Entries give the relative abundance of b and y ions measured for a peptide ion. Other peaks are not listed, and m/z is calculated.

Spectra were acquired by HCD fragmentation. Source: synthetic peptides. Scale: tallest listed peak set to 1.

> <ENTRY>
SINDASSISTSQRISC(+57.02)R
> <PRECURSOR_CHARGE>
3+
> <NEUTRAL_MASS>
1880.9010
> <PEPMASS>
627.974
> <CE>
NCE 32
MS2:
175.119   0.050 y1
201.123   0.130 b2
315.166   0.010 b3
430.193   0.010 b4
504.256   0.010 y8(2+)
547.772   0.100 y9(2+)
604.314   0.080 y10(2+)
647.830   0.180 y11(2+)
691.346   0.420 y12(2+)
726.865   0.440 y13(2+)
784.378   0.310 y14(2+)
841.400   1.000 y15(2+)

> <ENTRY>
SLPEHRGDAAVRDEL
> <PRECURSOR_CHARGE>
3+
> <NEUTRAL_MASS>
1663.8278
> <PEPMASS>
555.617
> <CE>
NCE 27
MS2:
201.123   0.104 b2
551.286   0.013 y10(2+)
619.815   0.104 y11(2+)
684.337   0.065 y12(2+)
732.863   1.000 y13(2+)
773.415   0.026 y7

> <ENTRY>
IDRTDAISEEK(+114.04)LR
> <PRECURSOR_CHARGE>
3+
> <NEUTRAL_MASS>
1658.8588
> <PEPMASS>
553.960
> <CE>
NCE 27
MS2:
175.119   0.070 y1
265.674   0.010 y3(2+)
288.203   0.130 y2
301.151   0.020 b5(2+)
330.195   0.020 y4(2+)
336.669   0.070 b6(2+)
393.211   0.030 b7(2+)
394.717   0.030 y5(2+)
436.727   0.080 b8(2+)
438.233   0.260 y6(2+)
486.267   0.010 b4
494.775   0.030 y7(2+)
501.249   0.020 b9(2+)
530.341   0.220 y3
601.294   0.130 b5
659.383   0.400 y4
672.331   1.000 b6
686.839   0.020 b11(2+)
716.381   0.010 y11(2+)
743.381   0.010 b12(2+)
773.895   0.090 y12(2+)
785.415   0.450 b7
788.426   0.270 y5
872.447   0.090 b8
875.458   0.700 y6
988.542   0.010 y7
1001.490   0.060 b9
1130.532   0.020 b10

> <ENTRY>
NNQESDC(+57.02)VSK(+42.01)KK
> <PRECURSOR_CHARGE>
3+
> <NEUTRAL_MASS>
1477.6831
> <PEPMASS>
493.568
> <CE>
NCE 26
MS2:
147.113   0.060 y1
229.093   0.270 b2
266.676   0.070 y4(2+)
275.208   0.040 y2
316.211   0.040 y5(2+)
357.152   0.100 b3
396.226   0.250 y6(2+)
445.313   0.020 y3
453.739   0.300 y7(2+)
486.194   0.020 b4
497.255   0.910 y8(2+)
532.345   0.270 y4
561.777   1.000 y9(2+)
625.806   0.700 y10(2+)
631.414   0.080 y5
682.827   0.300 y11(2+)
791.444   0.070 y6
906.471   0.040 y7
993.503   0.100 y8
1122.546   0.010 y9

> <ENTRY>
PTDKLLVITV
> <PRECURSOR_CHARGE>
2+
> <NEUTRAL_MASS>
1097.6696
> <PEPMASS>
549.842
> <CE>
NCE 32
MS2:
118.086   0.160 y1
199.108   0.070 b2
219.134   1.000 y2
314.135   0.070 b3
332.218   0.050 y3
334.703   0.030 b6(2+)
384.237   0.100 b7(2+)
440.779   0.050 b8(2+)
442.230   0.180 b4
491.303   0.090 b9(2+)
555.314   0.220 b5
668.398   0.390 b6
767.466   0.830 b7
880.550   0.410 b8
900.576   0.030 y8
981.598   0.060 b9
1001.624   0.040 y9

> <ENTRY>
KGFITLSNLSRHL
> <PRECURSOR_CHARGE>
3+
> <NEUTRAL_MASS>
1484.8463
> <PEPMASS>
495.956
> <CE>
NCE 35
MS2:
132.102   0.150 y1
186.124   0.040 b2
256.651   0.060 y4(2+)
269.161   0.270 y2
274.166   0.030 b5(2+)
313.193   0.110 y5(2+)
333.192   0.060 b3
370.214   0.080 y6(2+)
374.224   0.030 b7(2+)
413.730   0.160 y7(2+)
425.262   0.110 y3
446.276   0.210 b4
470.272   0.040 y8(2+)
512.294   1.000 y4
520.796   0.110 y9(2+)
547.324   0.330 b5
577.338   0.070 y10(2+)
625.378   0.400 y5
650.872   0.030 y11(2+)
677.883   0.040 b12(2+)
679.383   0.100 y12(2+)
739.421   0.350 y6
747.440   0.110 b7
826.453   0.640 y7
861.483   0.100 b8
939.537   0.120 y8
1040.585   0.150 y9

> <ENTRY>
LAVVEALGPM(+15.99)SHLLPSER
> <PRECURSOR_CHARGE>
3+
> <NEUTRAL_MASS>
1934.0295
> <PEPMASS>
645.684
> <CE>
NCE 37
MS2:
175.119   0.190 y1
185.128   0.830 b2
284.197   0.360 b3
304.162   0.020 y2
383.265   0.030 b4
391.194   0.040 y3
426.240   0.060 y7(2+)
469.756   0.050 y8(2+)
488.246   1.000 y4
512.308   0.020 b5
543.274   0.020 y9(2+)
591.800   0.250 y10(2+)
601.330   0.450 y5
620.311   0.420 y11(2+)
676.853   0.140 y12(2+)
712.372   0.090 y13(2+)
714.414   0.360 y6
776.893   0.050 y14(2+)
826.427   0.020 y15(2+)
851.473   0.230 y7
938.505   0.230 y8
1085.541   0.020 y9
1182.594   0.050 y10
1239.615   0.090 y11
1352.699   0.010 y12

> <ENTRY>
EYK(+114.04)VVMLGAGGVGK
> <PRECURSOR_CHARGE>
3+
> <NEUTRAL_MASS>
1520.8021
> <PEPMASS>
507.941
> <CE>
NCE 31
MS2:
147.113   0.040 y1
204.134   0.150 y2
244.645   0.010 y6(2+)
293.113   0.010 b2
303.203   0.040 y3
329.698   0.040 y8(2+)
360.224   0.050 y4
395.218   0.020 y9(2+)
417.246   0.220 y5
488.283   0.150 y6
535.251   0.030 b3
545.304   1.000 y7
615.355   0.020 y12(2+)
634.320   0.060 b4
658.388   0.380 y8
733.388   0.080 b5
789.429   0.180 y9
864.428   0.090 b6
888.497   0.030 y10

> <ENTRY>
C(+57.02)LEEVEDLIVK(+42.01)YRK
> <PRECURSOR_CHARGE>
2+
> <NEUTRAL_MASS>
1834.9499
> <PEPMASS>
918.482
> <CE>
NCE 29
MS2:
274.122   0.470 b2
303.214   0.100 y2
403.165   0.450 b3
466.277   0.240 y3
532.207   0.580 b4
631.276   0.060 b5
636.383   0.480 y4
735.451   0.580 y5
781.925   0.200 y12(2+)
848.535   0.450 y6
961.619   0.350 y7
988.429   0.150 b8
1076.646   0.470 y8
1205.689   1.000 y9
1304.757   0.490 y10
1433.800   0.360 y11
1562.842   0.360 y12

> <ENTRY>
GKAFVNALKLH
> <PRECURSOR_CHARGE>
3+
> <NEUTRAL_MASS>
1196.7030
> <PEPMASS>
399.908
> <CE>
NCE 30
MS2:
156.077   1.000 y1
186.124   0.500 b2
255.674   0.120 y4(2+)
257.161   0.190 b3
269.161   0.460 y2
291.192   0.170 y5(2+)
348.214   0.100 y6(2+)
397.256   0.660 y3
397.748   0.180 y7(2+)
404.229   0.370 b4
471.282   0.090 y8(2+)
503.298   0.160 b5
506.801   0.160 y9(2+)
510.340   0.490 y4
581.377   0.380 y5
617.341   0.090 b6
695.420   0.410 y6
794.488   0.200 y7

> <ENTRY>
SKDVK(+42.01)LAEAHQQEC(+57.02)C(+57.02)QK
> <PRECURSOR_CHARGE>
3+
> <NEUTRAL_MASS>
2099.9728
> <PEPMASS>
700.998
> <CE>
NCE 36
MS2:
147.113   0.320 y1
216.134   1.000 b2
275.171   0.120 y2
331.161   0.920 b3
430.230   0.230 b4
435.202   0.430 y3
559.229   0.410 y8(2+)
594.748   0.410 y9(2+)
595.233   0.690 y4
600.335   0.260 b5
689.360   0.140 b12(2+)
694.788   0.540 y11(2+)
713.419   0.270 b6
724.275   0.460 y5
751.330   0.780 y12(2+)
753.881   0.100 b13(2+)
784.456   0.140 b7
836.383   0.840 y13(2+)
852.334   0.560 y6
885.917   0.270 y14(2+)
913.499   0.120 b8
943.430   0.350 y15(2+)
980.392   0.650 y7
984.536   0.320 b9
1117.451   0.800 y8
1188.488   0.470 y9
1317.531   0.290 y10
1388.568   0.640 y11
1501.652   0.270 y12